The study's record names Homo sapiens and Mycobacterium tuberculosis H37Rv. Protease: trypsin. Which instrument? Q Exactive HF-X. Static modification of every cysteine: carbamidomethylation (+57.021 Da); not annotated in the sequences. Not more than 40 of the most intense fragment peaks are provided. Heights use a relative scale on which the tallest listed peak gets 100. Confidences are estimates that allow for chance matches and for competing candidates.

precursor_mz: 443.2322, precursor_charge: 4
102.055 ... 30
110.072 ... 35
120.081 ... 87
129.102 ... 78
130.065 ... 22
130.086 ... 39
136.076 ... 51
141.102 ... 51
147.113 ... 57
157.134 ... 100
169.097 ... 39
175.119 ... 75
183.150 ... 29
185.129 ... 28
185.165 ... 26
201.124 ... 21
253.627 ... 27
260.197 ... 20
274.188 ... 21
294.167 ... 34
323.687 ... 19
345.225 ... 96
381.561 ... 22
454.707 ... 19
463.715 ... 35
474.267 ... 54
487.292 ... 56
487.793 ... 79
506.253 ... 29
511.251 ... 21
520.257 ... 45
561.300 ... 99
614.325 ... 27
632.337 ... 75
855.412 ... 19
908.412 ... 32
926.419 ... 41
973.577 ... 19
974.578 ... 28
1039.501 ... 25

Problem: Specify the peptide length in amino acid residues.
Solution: Number of residues: 16.

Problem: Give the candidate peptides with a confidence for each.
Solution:
#1 SKDHEELSLVASEAVR | 99%

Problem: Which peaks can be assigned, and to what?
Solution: imm(E) = 102.055, imm(H) = 110.072, y(1) = 175.119, int(LS) = 201.124, y(2) = 274.188, y(3) = 345.225, b(8)-H2O^2+ = 454.707, b(8)^2+ = 463.715, y(4) = 474.267, b(9)-H2O^2+ = 511.251, b(9)^2+ = 520.257, y(5) = 561.300, y(6)-H2O = 614.325, y(6) = 632.337, b(8)-H2O = 908.412, b(8) = 926.419, b(9) = 1039.501

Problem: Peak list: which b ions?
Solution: b8 and b9.

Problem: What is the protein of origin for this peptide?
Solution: Carboxypeptidase B2 (CPB2, Q96IY4, Homo sapiens), residues 327 to 342.

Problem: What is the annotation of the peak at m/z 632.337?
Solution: The peak at m/z 632.337 is assigned to y(6), which represents the last 6 residues (ASEAVR), charge 1+.